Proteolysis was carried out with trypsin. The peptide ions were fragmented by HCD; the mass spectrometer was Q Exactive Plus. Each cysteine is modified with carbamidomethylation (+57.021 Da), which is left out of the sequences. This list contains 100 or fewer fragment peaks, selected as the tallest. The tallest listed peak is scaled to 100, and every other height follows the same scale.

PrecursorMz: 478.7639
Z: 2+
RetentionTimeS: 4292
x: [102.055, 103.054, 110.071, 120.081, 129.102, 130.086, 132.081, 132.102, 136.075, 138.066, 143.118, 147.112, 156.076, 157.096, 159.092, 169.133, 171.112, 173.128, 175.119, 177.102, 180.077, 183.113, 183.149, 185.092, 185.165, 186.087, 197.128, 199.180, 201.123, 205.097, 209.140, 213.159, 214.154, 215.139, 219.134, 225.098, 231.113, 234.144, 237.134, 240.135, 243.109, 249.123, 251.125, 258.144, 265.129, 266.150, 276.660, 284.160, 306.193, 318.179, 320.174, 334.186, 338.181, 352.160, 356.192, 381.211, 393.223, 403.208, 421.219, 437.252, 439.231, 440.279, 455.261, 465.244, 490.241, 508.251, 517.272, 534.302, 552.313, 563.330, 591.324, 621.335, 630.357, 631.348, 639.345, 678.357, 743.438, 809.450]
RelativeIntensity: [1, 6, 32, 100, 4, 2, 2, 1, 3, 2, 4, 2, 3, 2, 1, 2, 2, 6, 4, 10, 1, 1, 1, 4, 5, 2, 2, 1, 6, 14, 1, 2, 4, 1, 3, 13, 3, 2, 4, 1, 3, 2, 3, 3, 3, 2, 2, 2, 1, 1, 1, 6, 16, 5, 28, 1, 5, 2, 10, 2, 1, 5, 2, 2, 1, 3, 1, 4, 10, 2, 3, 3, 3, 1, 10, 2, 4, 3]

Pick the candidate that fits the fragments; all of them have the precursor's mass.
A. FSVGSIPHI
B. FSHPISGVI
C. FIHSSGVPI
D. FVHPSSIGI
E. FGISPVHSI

E, FGISPVHSI. Matched b and y ions by option: 3 for A, 2 for B, 2 for C, 2 for D and 11 for E.

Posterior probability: 99%
Annotated peaks:
- 110.07: imm(H)
- 120.08: imm(F)
- 132.10: y1
- 143.12: internal GI-28
- 157.10: internal SP-28
- 169.13: internal PV-28
- 171.11: internal GI
- 177.10: a2
- 185.09: internal SP
- 197.13: internal PV
- 201.12: y2-18
- 205.10: b2
- 209.14: internal VH-28
- 219.13: y2
- 225.10: internal HS
- 237.13: internal VH
- 240.14: internal GIS-18
- 258.14: internal GIS
- 266.15: internal SPV-18
- 276.66: y5^2
- 284.16: internal SPV
- 318.18: b3
- 320.17: y6^2
- 334.19: internal PVH
- 338.18: y3-18
- 356.19: y3
- 421.22: internal SPVH
- 437.25: y4-18
- 455.26: y4
- 534.30: y5-18
- 552.31: y5
- 621.34: y6-18
- 639.35: y6
- 809.45: y8